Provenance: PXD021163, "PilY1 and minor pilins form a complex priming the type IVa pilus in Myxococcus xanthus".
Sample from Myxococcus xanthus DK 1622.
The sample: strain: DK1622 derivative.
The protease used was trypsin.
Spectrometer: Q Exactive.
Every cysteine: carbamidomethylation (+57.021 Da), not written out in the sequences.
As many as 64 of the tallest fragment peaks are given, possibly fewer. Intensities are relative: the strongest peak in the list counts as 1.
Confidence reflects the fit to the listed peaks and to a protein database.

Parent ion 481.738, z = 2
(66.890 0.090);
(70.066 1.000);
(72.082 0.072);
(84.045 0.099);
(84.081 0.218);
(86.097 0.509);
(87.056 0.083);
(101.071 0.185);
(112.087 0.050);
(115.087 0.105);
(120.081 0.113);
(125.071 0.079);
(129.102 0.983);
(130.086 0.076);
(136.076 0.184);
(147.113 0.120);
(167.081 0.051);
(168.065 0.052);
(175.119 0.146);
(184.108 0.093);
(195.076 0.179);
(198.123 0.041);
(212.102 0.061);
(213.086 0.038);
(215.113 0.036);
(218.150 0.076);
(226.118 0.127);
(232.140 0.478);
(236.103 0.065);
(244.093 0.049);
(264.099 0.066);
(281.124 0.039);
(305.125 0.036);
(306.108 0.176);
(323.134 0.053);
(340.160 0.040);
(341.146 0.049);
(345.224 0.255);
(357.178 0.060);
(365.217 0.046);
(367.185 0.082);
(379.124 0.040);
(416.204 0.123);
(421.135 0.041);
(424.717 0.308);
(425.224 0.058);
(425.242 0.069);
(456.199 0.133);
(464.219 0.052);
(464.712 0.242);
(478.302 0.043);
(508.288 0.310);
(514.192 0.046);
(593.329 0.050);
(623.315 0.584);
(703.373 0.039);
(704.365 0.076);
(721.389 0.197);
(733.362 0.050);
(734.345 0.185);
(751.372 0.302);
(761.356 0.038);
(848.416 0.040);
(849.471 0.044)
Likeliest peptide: NPQDYLGR (0.99)
Explained intensity: 60%
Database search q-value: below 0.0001
Source protein: oxoglutarate dehydrogenase (succinyl-transferring) (sucA, Q1CZK3)
Neutral mass: 961.461 Da
Residues the ladder does not order: none
Peak identities:
* 175.12 = y1
* 232.14 = y2
* 345.22 = y3
* 508.29 = y4
* 623.32 = y5
* 751.37 = y6
* 424.72 = y7 2+
* 212.10 = b2
* 340.16 = b3
* 215.11 = y2-NH3
* 733.36 = y6-H2O
* 734.35 = y6-NH3
* 367.19 = y6-H2O 2+
* 416.20 = y7-NH3 2+
* 195.08 = b2-NH3
* 323.13 = b3-NH3
* 87.06 = a1
* 184.11 = a2
* 198.12 = int. PQ-CO
* 226.12 = int. PQ
* 244.09 = int. QD
* 341.15 = int. PQD
* 70.07 = imm. P
* 84.05 = imm. Q-NH3
* 86.10 = imm. L/I
* 101.07 = imm. Q
* 112.09 = imm. R-NH3
* 136.08 = imm. Y